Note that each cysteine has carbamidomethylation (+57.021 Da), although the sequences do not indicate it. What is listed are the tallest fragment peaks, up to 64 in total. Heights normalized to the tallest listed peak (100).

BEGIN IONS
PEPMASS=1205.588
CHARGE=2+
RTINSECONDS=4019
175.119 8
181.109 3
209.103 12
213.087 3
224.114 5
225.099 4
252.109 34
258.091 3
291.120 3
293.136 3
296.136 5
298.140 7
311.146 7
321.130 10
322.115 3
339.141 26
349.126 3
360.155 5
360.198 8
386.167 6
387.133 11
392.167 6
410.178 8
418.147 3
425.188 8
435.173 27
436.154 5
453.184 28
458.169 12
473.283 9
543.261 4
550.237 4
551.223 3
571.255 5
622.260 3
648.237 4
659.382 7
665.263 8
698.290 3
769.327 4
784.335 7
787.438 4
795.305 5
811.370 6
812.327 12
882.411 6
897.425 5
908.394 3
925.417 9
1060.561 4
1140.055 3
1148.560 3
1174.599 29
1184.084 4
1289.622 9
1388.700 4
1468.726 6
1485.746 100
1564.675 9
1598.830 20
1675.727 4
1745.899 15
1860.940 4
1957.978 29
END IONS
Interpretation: (carb)-AHSNPDFLPVDNCLQSVLGQR
Est. probability: 99%
PTMs: carbamylation on the N-terminus; Protein's organism: Homo sapiens; Stretches of unproven order: C13-L14, S16-V17, G19-Q20
Fragment annotation: y1 at 175.12 | y3 at 360.20 | y4 at 473.28 | y6 at 659.38 | y7 at 787.44 | y9 at 1060.56 | y10 at 1174.60 | y11 at 1289.62 | y12 at 1388.70 | y13 at 1485.75 | y14 at 1598.83 | y15 at 1745.90 | y16 at 1860.94 | y17 at 1957.98 | y20++ at 1148.56 | b2 at 252.11 | b3 at 339.14 | b4 at 453.18 | b5 at 550.24 | b6 at 665.26 | b7 at 812.33 | b8 at 925.42 | y13-NH3 at 1468.73 | y20-NH3++ at 1140.06 | b3-H2O at 321.13 | b4-H2O at 435.17 | b4-NH3 at 436.15 | b6-NH3 at 648.24 | b7-NH3 at 795.31 | b8-NH3 at 908.39 | a2 at 224.11 | a3 at 311.15 | a4 at 425.19 | a7 at 784.34 | a8 at 897.43 | PD internal at 213.09 | HS internal at 225.10 | PDF internal at 360.16

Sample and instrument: The sample was sourced from Homo sapiens. Recorded for this sample: clinical group: histologically normal; time: adult; material: CD4+ T cells; extract: basic reversed-phase peptide fractionation; method: basic reversed-phase fractionation, LTQ Orbitrap Elite; fraction: 18. For digestion, trypsin was used. How were the ions fragmented? By HCD.